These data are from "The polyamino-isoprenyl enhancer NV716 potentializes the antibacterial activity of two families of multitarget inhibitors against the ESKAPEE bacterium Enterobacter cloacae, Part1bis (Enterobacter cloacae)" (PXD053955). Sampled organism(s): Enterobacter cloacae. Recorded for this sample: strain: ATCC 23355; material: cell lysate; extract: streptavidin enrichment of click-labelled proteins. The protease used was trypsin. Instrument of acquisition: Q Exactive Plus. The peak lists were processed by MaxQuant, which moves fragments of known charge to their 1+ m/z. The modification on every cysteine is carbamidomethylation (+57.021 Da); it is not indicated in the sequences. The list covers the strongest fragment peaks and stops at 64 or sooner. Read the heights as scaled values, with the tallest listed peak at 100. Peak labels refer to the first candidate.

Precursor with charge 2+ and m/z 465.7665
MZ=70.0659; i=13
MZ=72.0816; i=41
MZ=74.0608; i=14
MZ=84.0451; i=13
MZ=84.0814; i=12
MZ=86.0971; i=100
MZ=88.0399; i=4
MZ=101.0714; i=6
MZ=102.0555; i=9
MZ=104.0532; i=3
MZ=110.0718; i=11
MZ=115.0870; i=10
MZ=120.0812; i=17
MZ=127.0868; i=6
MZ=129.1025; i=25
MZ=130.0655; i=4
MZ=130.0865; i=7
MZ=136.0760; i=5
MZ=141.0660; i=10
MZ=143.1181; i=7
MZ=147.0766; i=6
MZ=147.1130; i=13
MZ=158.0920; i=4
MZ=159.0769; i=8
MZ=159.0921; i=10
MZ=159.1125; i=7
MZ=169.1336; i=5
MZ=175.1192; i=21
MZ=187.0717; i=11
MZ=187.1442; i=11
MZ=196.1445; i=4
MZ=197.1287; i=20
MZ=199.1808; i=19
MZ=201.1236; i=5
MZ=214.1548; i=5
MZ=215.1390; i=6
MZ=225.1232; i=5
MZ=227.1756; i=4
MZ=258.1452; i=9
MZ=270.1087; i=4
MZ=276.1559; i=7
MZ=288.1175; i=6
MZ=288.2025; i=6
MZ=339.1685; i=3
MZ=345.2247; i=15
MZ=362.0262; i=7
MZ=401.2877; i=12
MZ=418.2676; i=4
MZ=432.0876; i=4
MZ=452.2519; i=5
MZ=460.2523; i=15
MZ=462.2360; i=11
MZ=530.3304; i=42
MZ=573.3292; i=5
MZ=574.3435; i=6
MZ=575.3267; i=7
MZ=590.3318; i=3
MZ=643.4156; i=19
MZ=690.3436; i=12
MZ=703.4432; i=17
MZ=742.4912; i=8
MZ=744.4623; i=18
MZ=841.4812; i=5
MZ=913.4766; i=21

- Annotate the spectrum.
  175.1192 -> y1+ +R | 288.2025 -> y2+ +L | 401.2877 -> y3+ +I | 530.3304 -> y4+ +E | 643.4156 -> y5+ +L | 744.4623 -> y6+ +T | 187.0717 -> b2+ +AD | 288.1175 -> b3+ +T | 158.0920 -> y1-NH3+ | 841.4812 -> y7-H2O+ | 270.1087 -> b3-H2O+ | 159.0769 -> a2+ | 74.0608 -> imm T | 84.0451 -> imm E-H2O | 86.0971 -> imm L/I | 88.0399 -> imm D | 102.0555 -> imm E

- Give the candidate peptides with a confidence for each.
  ADTLEILR
Confidence: 0.99

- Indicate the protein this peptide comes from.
  Metal-dependent hydrolase (HWQ14_18795, A0A7H8UJ68), residues 136 to 143.

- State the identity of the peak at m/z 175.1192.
  It is y1+ at m/z 175.1192: the last residue (R), charge 1+.